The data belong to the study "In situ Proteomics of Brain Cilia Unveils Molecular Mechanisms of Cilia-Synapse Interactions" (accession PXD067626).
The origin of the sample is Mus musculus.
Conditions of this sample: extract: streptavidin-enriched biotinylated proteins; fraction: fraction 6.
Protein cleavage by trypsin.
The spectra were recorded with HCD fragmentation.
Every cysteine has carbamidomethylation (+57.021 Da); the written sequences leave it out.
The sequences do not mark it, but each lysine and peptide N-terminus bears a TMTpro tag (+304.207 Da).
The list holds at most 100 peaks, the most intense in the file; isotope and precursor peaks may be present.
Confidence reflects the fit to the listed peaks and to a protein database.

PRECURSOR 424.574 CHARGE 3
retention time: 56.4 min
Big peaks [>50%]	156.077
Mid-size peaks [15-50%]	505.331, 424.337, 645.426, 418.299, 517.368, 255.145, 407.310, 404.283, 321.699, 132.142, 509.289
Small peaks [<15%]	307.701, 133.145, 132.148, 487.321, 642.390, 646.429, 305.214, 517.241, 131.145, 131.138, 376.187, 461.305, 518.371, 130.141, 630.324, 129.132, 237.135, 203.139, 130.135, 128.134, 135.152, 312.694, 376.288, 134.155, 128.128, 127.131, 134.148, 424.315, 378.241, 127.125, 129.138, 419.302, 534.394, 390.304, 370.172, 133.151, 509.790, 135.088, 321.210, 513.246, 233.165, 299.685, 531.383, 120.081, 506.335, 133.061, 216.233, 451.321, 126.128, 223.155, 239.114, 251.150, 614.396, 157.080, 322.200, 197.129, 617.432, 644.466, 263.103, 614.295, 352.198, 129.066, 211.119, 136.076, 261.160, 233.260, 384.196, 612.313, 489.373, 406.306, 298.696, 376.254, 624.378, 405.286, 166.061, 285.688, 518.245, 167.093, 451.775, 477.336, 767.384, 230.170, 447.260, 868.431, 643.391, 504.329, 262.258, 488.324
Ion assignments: 156.08: y1 +H; 255.15: y2 +V; 370.17: y3 +D; 517.24: y4 +F; 630.32: y5 +L; 767.38: y6 +H; 384.20: y6(2+); 868.43: y7 +T; 404.28: b1 +V; 505.33: b2 +T; 642.39: b3 +H; 321.70: b3(2+); 378.24: b4(2+) +L; 451.78: b5(2+) +F; 509.29: b6(2+) +D; 237.14: y2-H2O; 612.31: y5-H2O; 487.32: b2-H2O; 624.38: b3-H2O; 312.69: b3-H2O(2+); 376.29: a1; 477.34: a2; 614.40: a3; 211.12: int TH-CO; 223.16: int HL-CO; 233.17: int LF-CO; 239.11: int TH; 251.15: int HL; 261.16: int LF; 263.10: int FD; 352.20: int THL; 376.19: int LFD; 513.25: int HLFD; 120.08: imm F; 305.21: intact tag; 126.13: reporter; 127.13: reporter; 127.13: reporter; 128.13: reporter; 128.13: reporter; 129.13: reporter; 129.14: reporter; 130.14: reporter; 130.14: reporter; 131.14: reporter; 131.15: reporter; 132.14: reporter; 132.15: reporter; 133.15: reporter; 133.15: reporter; 134.15: reporter; 134.16: reporter; 135.15: reporter; 157.08: y1+i; 322.20: b3(2+)+i; 405.29: b1+i; 488.32: b2-H2O+i; 506.34: b2+i; 509.79: b6(2+)+i; 518.25: y4+i; 643.39: b3+i
Top hit: VTHLFDVH [99%]
Mods: only the fixed ones; Formula: C53[13C]7H91N13[15N]2O15; Calculated mass: 1270.6995 Da; Backbone bonds with an ion: 7 of 7; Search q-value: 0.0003; Order taken from the database: none